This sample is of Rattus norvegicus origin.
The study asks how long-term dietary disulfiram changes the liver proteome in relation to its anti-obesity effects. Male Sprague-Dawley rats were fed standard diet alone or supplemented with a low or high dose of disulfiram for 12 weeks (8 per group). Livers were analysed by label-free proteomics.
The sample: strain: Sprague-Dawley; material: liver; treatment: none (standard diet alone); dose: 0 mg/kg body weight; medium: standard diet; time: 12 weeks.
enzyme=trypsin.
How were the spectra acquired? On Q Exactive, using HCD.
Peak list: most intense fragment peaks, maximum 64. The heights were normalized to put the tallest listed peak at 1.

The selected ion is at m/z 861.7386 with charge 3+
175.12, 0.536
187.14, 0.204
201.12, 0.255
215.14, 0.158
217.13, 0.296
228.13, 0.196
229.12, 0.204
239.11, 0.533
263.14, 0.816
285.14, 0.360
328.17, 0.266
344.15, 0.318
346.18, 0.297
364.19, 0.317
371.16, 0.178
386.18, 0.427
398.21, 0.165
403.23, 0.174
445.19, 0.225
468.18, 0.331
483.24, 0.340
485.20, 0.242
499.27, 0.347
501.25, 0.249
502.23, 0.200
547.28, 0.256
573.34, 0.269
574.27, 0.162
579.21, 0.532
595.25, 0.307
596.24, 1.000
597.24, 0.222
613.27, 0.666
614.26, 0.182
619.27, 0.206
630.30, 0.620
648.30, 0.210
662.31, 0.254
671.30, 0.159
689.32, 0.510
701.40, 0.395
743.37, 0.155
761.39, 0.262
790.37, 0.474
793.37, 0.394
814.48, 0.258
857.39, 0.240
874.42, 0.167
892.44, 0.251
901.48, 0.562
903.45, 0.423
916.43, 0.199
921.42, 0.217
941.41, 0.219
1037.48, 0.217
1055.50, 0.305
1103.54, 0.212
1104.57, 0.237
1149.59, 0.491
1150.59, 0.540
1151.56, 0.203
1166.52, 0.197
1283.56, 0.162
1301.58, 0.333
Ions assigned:
| m/z | ion |
|---|---|
| 263.14 | y2 |
| 364.19 | y3 |
| 501.25 | y4 |
| 761.39 | y6 |
| 892.44 | y7 |
| 1055.50 | y8 |
| 613.27 | b6 |
| 857.39 | b8 |
| 1301.58 | b12 |
| 346.18 | y3-H2O |
| 483.24 | y4-H2O |
| 630.30 | y5-H2O |
| 1037.48 | y8-H2O |
| 239.11 | b3-H2O |
| 468.18 | b5-NH3 |
| 595.25 | b6-H2O |
| 596.24 | b6-NH3 |
| 941.41 | b9-NH3 |
| 1283.56 | b12-H2O |
| 187.14 | TL-CO internal |
| 201.12 | LD-CO internal |
| 215.14 | TL internal |
| 228.13 | VQ internal |
| 229.12 | LD internal |
| 285.14 | FH internal |
| 344.15 | LDD internal |
| 386.18 | FHT internal |
| 499.27 | IFHT internal |
| 689.32 | PFTLDD internal |
Top candidate: QAGNNQPFTLDDVQYMIFHTPF
Confidence: almost certain, 99%
Competing matches: none found
Mods: none | Monoisotopic mass: 2582.1900 Da | Precursor error: +1.5 ppm | Matched intensity: 51% | Bonds covered: 9 of 21 | Observed mass: 2582.194 Da | Termini: one end was not made by the enzyme